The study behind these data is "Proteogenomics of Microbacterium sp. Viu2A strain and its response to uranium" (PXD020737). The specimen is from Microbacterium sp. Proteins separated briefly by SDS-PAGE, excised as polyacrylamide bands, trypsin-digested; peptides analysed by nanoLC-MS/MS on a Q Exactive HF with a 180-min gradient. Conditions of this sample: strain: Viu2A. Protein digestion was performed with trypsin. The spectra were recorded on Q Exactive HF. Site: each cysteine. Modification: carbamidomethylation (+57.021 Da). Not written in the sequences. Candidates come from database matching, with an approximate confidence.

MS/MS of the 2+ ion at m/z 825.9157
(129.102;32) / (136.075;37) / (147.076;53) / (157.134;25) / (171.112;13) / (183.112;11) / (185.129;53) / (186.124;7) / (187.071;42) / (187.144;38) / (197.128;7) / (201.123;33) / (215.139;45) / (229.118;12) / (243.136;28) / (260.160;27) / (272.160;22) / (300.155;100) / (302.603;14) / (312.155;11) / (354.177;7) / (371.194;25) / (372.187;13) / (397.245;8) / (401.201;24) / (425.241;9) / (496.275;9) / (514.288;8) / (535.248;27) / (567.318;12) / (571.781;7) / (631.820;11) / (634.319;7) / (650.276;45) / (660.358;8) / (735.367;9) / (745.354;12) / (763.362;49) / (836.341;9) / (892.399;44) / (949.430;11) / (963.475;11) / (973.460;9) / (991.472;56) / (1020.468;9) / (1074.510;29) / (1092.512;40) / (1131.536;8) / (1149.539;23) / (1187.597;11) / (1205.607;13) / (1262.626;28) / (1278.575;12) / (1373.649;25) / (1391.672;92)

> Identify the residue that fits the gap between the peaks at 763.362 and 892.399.
The gap equals 129.037 and corresponds to glutamate (E), which has a residue mass of 129.043.

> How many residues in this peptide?
Residues: 16.

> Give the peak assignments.
300.155 is int LGE, 1391.672 is b13, 991.472 is b9, 147.076 is y2, 185.129 is int LA, 763.362 is b7, 215.139 is int TL, 650.276 is b6, 892.399 is b8, 187.071 is int GE, 1092.512 is b10, 187.144 is int TL-CO, 136.075 is Y immonium, 201.123 is int VT, 1074.510 is b10-H2O, 1262.626 is b12, 260.160 is y3, 535.248 is b5, 157.134 is int LA-CO, 1373.649 is b13-H2O, 371.194 is y4-H2O, 401.201 is int TLGE, 272.160 is int TLG, 171.112 is int LG, 372.187 is b4, 1205.607 is b11, 229.118 is int DI, 745.354 is b7-H2O, 1187.597 is b11-H2O, 963.475 is a9, 631.820 is b12++, 183.112 is int VT-H2O, 735.367 is a7, 973.460 is b9-H2O, 660.358 is y7, 354.177 is b4-H2O, 186.124 is int GK, 197.128 is int TL-H2O

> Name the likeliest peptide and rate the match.
GGKEYDIEVTLGELAG - very strong, 99%

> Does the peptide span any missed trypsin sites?
The sequence shows 1: after K3.